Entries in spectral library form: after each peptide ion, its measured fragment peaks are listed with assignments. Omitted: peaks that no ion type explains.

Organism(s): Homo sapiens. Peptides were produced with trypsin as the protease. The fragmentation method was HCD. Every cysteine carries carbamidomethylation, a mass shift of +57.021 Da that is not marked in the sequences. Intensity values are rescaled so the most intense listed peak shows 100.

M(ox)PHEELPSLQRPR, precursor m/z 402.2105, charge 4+
427.254 : 100 <y7^2+>
378.728 : 21 <y6^2+>
285.172 : 16 <y7^3+>
576.242 : 9 <b5-64>
640.240 : 8 <b5>
418.743 : 8 <y7-17^2+>
454.581 : 7 <y11^3+>
612.839 : 6 <y10^2+>
418.249 : 5 <y7-18^2+>
396.151 : 5 <HEE internal>
486.932 : 5 <y12^3+>
483.796 : 5 <y8^2+>
235.119 : 5 <PH internal>
739.421 : 4 <y6-17>
102.055 : 4 <immonium E>
272.172 : 4 <y2>
539.307 : 3 <y4-17>
110.072 : 3 <immonium H>
378.141 : 3 <HEE-18 internal>
335.211 : 3 <y5^2+>
320.624 : 3 <b5^2+>
318.156 : 3 <b3-64>
548.319 : 3 <y9^2+>
267.109 : 3 <HE internal>
175.119 : 3 <y1>
185.092 : 2 <PS internal>
652.390 : 2 <y5-17>
157.097 : 2 <PS-28 internal>
447.199 : 2 <b4-64>
756.447 : 2 <y6>
681.368 : 2 <y11^2+>
382.155 : 2 <b3>
207.125 : 1 <PH-28 internal>
511.196 : 1 <b4>
582.336 : 1 <PSLQR internal>
411.247 : 1 <y3-17>
112.087 : 1 <immonium R-17>
369.723 : 1 <y6-18^2+>
689.325 : 1 <b6-64>
Probability correct: 0.99

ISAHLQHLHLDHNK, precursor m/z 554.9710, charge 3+
775.410 : 100 <y13^2+>
110.073 : 100 <immonium H>
517.276 : 98 <y13^3+>
627.844 : 71 <y10^2+>
464.586 : 67 <y11^3+>
763.392 : 67 <y6>
549.300 : 65 <precursor-17^3+>
398.218 : 65 <y3>
731.892 : 55 <y12^2+>
696.374 : 55 <y11^2+>
261.158 : 51 <y2>
626.330 : 48 <y5>
787.429 : 47 <b7>
129.104 : 41 <y1-18>
382.198 : 40 <y6^2+>
488.264 : 40 <y12^3+>
409.223 : 39 <b4>
251.152 : 38 <HL internal>
548.968 : 37 <precursor-18^3+>
766.900 : 36 <y13-17^2+>
173.130 : 35 <a2>
633.347 : 32 <b11^2+>
394.218 : 32 <b7^2+>
766.403 : 32 <y13-18^2+>
296.138 : 30 <SAH internal>
201.125 : 29 <b2>
513.246 : 28 <y4>
183.114 : 28 <b2-18>
507.271 : 25 <y8^2+>
701.877 : 24 <b12^2+>
900.511 : 22 <b8>
650.369 : 22 <b6>
1013.529 : 22 <y8>
147.114 : 21 <y1>
876.478 : 21 <y7>
438.742 : 20 <y7^2+>
522.308 : 19 <b5>
618.840 : 18 <y10-18^2+>
758.897 : 17 <b13^2+>
562.791 : 17 <y9-17^2+>
379.212 : 17 <HLQ internal>
252.111 : 17 <HN internal>
366.181 : 16 <HLD internal>
223.157 : 16 <HL-28 internal>
130.088 : 16 <y1-17>
Probability correct: 0.99

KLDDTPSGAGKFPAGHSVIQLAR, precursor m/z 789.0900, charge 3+
1148.658 : 100 <y11>
110.072 : 88 <immonium H>
120.081 : 83 <immonium F>
175.119 : 82 <y1>
101.072 : 44 <immonium Q>
786.487 : 43 <y7>
226.119 : 27 <PAG internal>
897.000 : 26 <y18^2+>
574.830 : 23 <y11^2+>
498.265 : 22 <PSGAGK internal>
980.571 : 22 <y9>
1295.714 : 22 <y12>
357.212 : 18 <b3>
600.381 : 17 <y5>
885.422 : 16 <b9>
699.450 : 16 <y6>
573.286 : 15 <b5>
1051.590 : 15 <y10>
472.242 : 14 <b4>
313.150 : 14 <PSGA internal>
158.093 : 13 <y1-17>
923.540 : 12 <y8>
Probability correct: 0.99

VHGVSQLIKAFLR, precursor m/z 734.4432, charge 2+
1231.759 : 100 <y11>
237.136 : 75 <b2>
684.912 : 65 <y12^2+>
1075.667 : 52 <y9>
294.157 : 37 <b3>
616.383 : 32 <y11^2+>
393.226 : 17 <b4>
634.406 : 16 <y5>
747.489 : 16 <y6>
860.575 : 16 <y7>
209.141 : 14 <a2>
1174.741 : 13 <y10>
110.072 : 13 <immonium H>
506.312 : 11 <y4>
988.632 : 11 <y8>
365.231 : 11 <a4>
721.401 : 9 <b7>
175.120 : 9 <y1>
725.938 : 7 <precursor-17^2+>
834.490 : 7 <b8>
608.315 : 6 <b6>
435.276 : 6 <y3>
1214.738 : 6 <y11-17>
725.445 : 5 <precursor-18^2+>
676.404 : 5 <y12-17^2+>
195.089 : 5 <HG internal>
480.260 : 4 <b5>
675.907 : 4 <y12-18^2+>
276.148 : 3 <b3-18>
1058.648 : 3 <y9-17>
538.341 : 3 <y9^2+>
590.307 : 2 <b6-18>
693.410 : 2 <a7>
Probability correct: 0.99